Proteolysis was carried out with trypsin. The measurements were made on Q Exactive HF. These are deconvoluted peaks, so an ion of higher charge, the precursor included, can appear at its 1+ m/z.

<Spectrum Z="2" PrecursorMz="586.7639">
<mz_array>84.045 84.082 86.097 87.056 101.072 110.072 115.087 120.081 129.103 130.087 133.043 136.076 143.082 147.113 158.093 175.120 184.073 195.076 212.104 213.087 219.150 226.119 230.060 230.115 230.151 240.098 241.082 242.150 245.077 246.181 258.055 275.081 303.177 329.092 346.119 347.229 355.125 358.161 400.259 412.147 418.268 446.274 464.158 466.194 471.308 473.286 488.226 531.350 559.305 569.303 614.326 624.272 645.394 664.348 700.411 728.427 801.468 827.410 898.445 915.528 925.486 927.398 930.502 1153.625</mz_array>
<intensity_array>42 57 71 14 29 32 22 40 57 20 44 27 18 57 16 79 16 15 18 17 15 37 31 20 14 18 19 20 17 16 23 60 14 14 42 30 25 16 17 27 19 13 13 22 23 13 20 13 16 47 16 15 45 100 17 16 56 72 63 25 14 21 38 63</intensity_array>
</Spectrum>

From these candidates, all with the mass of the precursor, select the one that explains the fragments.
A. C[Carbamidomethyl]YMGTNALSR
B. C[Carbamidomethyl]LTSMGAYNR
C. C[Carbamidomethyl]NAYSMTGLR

C.

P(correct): 99%
Peaks accounted for:
- imm. L/I, 86.097
- imm. N, 87.056
- a1, 133.043
- imm. Y, 136.076
- y1-NH3, 158.093
- y1, 175.120
- b2-NH3, 258.055
- b2, 275.081
- b3-NH3, 329.092
- b3, 346.119
- y4, 446.274
- y5-H2O, 559.305
- y6, 664.348
- y7, 827.410
- y8, 898.445